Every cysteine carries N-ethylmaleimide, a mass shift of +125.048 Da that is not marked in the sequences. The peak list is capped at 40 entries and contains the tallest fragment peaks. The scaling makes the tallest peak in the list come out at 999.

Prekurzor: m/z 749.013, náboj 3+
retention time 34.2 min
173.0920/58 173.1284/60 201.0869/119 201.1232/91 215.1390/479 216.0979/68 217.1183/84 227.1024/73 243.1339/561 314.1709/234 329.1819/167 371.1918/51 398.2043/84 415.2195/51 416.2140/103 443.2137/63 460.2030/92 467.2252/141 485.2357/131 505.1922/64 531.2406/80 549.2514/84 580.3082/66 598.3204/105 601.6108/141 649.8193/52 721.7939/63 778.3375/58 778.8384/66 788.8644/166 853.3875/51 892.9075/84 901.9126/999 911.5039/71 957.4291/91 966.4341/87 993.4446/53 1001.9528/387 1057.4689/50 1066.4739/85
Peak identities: 911.50 = y7 | 649.82 = y10 2+ +EEE | 788.86 = y12 2+ +YD | 853.39 = y13 2+ +E | 901.91 = y14 2+ +P | 966.43 = y15 2+ +E | 1001.95 = y16 2+ +A | 1066.47 = y17 2+ +E | 243.13 = b2 +LE | 314.17 = b3 +A | 443.21 = b4 +E | 892.91 = y14-H2O 2+ | 957.43 = y15-H2O 2+ | 993.44 = y16-NH3 2+ | 1057.47 = y17-H2O 2+ | 215.14 = a2 | 415.22 = a4 | 173.09 = int(EA-CO) | 201.09 = int(EA) | 227.10 = int(EP) | 371.19 = int(EQI) | 505.19 = int(PEYD)
Peptide: LEAEPEYDEEEHREQITK
Reliability: highly likely, 90%
Modifications: none
Chemical formula: C95H145N25O38
Monoisotopic mass: 2244.0182 Da
Cleavages seen: 8 of 17
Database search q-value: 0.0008
Taxon: Caenorhabditis elegans
Precursor neutral mass: 2244.017 Da
Order not fixed by the main ion series: Y7-D8, H12-K18

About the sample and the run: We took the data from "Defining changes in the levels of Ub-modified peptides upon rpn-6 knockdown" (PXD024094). This sample is of Caenorhabditis elegans origin. Sample conditions: material: whole worms; genotype: wild type; time: day 5 of adulthood; extract: diGly (K-ε-GG) peptide enrichment; treatment: vector RNAi (control). Cleaved with trypsin. Recorded with HCD fragmentation (instrument: Q Exactive HF).